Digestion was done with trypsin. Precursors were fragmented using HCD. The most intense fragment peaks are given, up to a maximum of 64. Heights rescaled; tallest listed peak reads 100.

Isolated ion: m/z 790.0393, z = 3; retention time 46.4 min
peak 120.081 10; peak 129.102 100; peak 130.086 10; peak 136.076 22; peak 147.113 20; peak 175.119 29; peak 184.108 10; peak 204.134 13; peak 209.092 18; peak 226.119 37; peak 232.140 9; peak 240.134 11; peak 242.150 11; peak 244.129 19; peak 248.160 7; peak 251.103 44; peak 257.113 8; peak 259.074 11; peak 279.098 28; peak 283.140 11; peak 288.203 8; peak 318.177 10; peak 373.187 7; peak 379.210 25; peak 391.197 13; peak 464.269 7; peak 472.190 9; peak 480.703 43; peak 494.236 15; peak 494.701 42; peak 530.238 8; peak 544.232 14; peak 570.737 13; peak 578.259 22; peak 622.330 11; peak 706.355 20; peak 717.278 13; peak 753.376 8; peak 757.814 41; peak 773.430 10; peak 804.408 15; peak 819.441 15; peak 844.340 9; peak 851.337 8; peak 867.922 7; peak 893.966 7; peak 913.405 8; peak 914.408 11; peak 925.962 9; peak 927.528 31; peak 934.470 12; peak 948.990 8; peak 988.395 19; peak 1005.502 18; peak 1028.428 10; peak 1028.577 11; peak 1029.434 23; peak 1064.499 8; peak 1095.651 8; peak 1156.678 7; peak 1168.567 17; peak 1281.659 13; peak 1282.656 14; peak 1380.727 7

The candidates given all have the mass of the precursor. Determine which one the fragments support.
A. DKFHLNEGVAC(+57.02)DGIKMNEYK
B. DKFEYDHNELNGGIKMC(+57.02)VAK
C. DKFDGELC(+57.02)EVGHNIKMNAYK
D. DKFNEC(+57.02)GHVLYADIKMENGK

Pick D, DKFNEC(+57.02)GHVLYADIKMENGK.

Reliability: 0.99
Interpreted peaks: y1 (147.113); y2 (204.134); y3 (318.177); y5 (578.259); y6 (706.355); y7 (819.441); y8 (934.470); y9 (1005.502); y10 (1168.567); y11 (1281.659); y12 (1380.727); y15++ (867.922); b2 (244.129); b3 (391.197); b7 (851.337); b8 (988.395); b8++ (494.701); b9++ (544.232); y1-H2O (129.102); y1-NH3 (130.086); b2-H2O (226.119); b3-H2O (373.187); Imm-F (120.081); Imm-Y (136.076); y11 iso1 (1282.656)